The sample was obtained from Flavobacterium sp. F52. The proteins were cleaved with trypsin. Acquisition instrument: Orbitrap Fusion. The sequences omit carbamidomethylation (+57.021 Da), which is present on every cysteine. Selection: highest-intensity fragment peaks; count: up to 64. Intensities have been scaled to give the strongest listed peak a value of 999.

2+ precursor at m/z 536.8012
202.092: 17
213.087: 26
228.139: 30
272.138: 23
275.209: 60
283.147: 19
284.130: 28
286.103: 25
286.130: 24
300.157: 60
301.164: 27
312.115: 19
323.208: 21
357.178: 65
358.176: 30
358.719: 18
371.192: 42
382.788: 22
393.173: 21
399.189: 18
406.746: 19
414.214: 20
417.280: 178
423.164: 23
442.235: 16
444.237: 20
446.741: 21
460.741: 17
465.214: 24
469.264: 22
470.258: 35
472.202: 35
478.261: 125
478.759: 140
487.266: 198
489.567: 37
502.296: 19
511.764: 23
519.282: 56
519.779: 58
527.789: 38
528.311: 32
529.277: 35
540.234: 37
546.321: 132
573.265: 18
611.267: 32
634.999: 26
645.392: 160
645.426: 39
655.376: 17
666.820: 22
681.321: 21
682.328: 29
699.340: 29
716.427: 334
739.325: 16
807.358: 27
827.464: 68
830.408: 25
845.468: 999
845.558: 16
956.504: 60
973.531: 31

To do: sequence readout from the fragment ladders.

The neutral mass of the precursor (m/z 536.8012, 2+) is 1071.588 Da.

y ladder as read from the C-terminus, with water plus a proton (19.018) as the base:
y2 275.209: +256.191 = a mass that would fit K + K
y4 417.280: +142.071 = a mass that would fit A + A
y5 546.321: +129.041 = E
y6 645.392: +99.071 = V
y7 716.427: +71.035 = A
y8 845.468: +129.041 = E
y9 973.531: +128.063 = Q
Gap between the last y ion and the whole peptide (MH+): 99.06 = V

Combined: VQEAVE[gap 142.071][gap 256.191]. These steps give only the mass of each gap.

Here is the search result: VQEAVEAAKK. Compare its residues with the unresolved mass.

142.071 Da is AA, whose residues add up to 142.074.
256.191 Da is KK, whose residues add up to 256.190.
Calculated mass 1071.592 Da; observed 1071.588 Da.

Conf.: confident, 99%
Ions assigned: 275.209: y_2 | 300.157: int. EAV | 357.178: b_3 | 358.719: y_7^2 | 371.192: int. AVEA | 417.280: y_4 | 478.261: y_9-18^2 | 478.759: y_9-17^2 | 487.266: y_9^2 | 527.789: p-18^2 | 528.311: y_5-18 | 546.321: y_5 | 645.392: y_6 | 716.427: y_7 | 827.464: y_8-18 | 845.468: y_8 | 956.504: y_9-17 | 973.531: y_9